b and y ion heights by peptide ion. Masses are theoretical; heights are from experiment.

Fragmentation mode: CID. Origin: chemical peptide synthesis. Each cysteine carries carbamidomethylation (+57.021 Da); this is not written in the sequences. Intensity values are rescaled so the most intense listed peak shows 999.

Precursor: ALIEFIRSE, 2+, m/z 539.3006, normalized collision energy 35
185.1284 220 b2
235.0925 340 y2
298.2125 280 b3
390.6980 60 y6++
391.1936 769 y3
422.2580 100 b7++
427.2551 370 b4
447.2400 809 y7++
465.7740 50 b8++
503.7820 50 y8++
504.2776 669 y4
574.3235 380 b5
651.3461 989 y5
687.4076 430 b6
780.3887 999 y6
843.5087 599 b7
893.4727 559 y7
930.5407 100 b8

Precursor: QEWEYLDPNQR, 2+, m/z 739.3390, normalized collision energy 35
258.1085 38 b2
444.1878 38 b3
514.2732 999 y4
517.7487 64 y8++
573.2303 51 b4
610.7884 38 y9++
629.3002 551 y5
675.3097 538 y10++
849.3777 128 b6
905.4476 282 y7
964.4047 218 b7
1034.4901 115 y8
1220.5695 128 y9
1303.5590 26 b10

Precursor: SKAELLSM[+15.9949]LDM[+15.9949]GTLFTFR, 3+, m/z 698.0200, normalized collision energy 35
216.1343 20 b2
322.1874 80 y2
342.1974 20 y5++
416.2140 70 b4
421.2320 10 y7++
423.2350 320 y3
438.7284 20 b8++
494.7497 70 y8++
495.2704 80 b9++
529.2980 190 b5
552.2631 210 y9++
570.3035 999 y4
608.8052 120 y10++
626.3016 240 b11++
642.3821 759 b6
654.8123 90 b12++
682.3229 190 y11++
683.3875 549 y5
705.3362 70 b13++
725.8389 769 y12++
729.4141 140 b7
761.8782 410 b14++
782.3809 210 y13++
784.4352 110 y6
835.4124 190 b15++
838.9230 140 y14++
841.4567 320 y7
876.4495 170 b8
885.9363 100 b16++
903.4443 50 y15++
938.9628 40 y16++
959.4705 30 b17++
988.4921 120 y8
989.5336 160 b9
1103.5190 80 y9
1104.5605 170 b10
1216.6030 40 y10
1308.6174 20 b12

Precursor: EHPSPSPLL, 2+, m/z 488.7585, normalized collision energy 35
245.1860 50 y2
267.1088 50 b2
342.2387 589 y3
366.6692 629 b7++
423.2112 999 b8++
429.2708 20 y4
451.1936 90 b4
526.3235 90 y5
548.2463 10 b5
635.2784 569 b6
710.4083 80 y7
732.3311 20 b7
845.4152 719 b8

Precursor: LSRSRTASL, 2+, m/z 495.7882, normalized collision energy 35
201.1234 10 b2
219.1339 30 y2
300.6824 20 b5++
351.2063 20 b6++
357.2245 10 b3
386.7249 20 b7++
395.7301 40 y7++
430.2408 100 b8++
439.2462 999 y8++
634.3519 70 y6

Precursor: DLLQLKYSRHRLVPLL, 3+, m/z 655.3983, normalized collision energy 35
229.1183 70 b2
342.2387 90 y3
356.2236 10 b6++
470.2609 20 b4
502.3298 10 y8++
545.8458 30 y9++
554.3912 30 y5
559.3218 60 b9++
583.3450 50 b5
627.8513 190 b10++
691.4250 240 y11++
705.9019 40 b11++
747.9670 420 y12++
762.4439 20 b12++
811.9963 999 y13++
847.5512 30 y7
860.5045 70 b14++
868.5383 519 y14++
874.5033 10 b7
917.0465 480 b15++